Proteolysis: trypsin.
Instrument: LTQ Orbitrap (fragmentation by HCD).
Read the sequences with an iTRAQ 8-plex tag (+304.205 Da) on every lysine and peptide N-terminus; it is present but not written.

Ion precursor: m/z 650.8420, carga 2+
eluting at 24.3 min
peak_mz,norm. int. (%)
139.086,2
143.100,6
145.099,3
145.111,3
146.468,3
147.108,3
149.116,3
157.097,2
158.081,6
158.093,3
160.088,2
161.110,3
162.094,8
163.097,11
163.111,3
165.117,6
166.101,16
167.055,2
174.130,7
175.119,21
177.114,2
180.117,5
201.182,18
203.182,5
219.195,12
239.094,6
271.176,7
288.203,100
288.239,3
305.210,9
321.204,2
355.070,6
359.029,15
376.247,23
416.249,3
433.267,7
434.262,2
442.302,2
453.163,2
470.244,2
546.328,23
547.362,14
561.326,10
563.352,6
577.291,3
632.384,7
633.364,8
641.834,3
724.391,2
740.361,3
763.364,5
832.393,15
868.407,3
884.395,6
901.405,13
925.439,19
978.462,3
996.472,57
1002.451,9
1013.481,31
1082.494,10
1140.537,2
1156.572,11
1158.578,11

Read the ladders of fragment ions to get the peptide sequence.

A neutral mass of 1299.669 Da follows from the precursor at m/z 650.8420 with charge 2+.

The y series is read from the C-terminus and starts from water plus a proton (19.018):
y1 175.119: +156.101 = R
y2 288.203: +113.084 = L/I
y 577.291: +289.088 = possibly C + W
y 740.361: +163.070 = Y
y 868.407: +128.046 = Q
y 925.439: +57.032 = G
Delta mass, final y ion to intact peptide (MH+): 375.24 = A with the terminal +304.21

Reading the b ions from the N-terminus, with a proton (1.007) as the start:
b1 376.247: +375.240 = A with the terminal +304.21
b2 433.267: +57.020 = G
b3 561.326: +128.059 = Q
b4 724.391: +163.065 = Y
b 1013.481: +289.090 = possibly C + W
Going from the last b ion to the whole peptide (MH+ minus water): 269.19 = possibly L/I + R

These singly charged ions give only part of the sequence: AGQY[289.090]LR. Any L could be I.

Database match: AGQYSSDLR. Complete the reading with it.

SSD weighs 289.091, for the gap of 289.090.
Its calculated mass is 1299.673 Da, and the precursor gives 1299.669.

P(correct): 99%
What each peak is: 175.119 [y1]; 288.203 [y2]; 577.291 [y5]; 740.361 [y6]; 868.407 [y7]; 925.439 [y8]; 376.247 [b1]; 433.267 [b2]; 561.326 [b3]; 724.391 [b4]; 1013.481 [b7]; 158.093 [y1-NH3]; 271.176 [y2-NH3]; 996.472 [b7-NH3]; 641.834 [precursor-H2O++]; 453.163 [internal YSSD]; 305.210 [tag ion]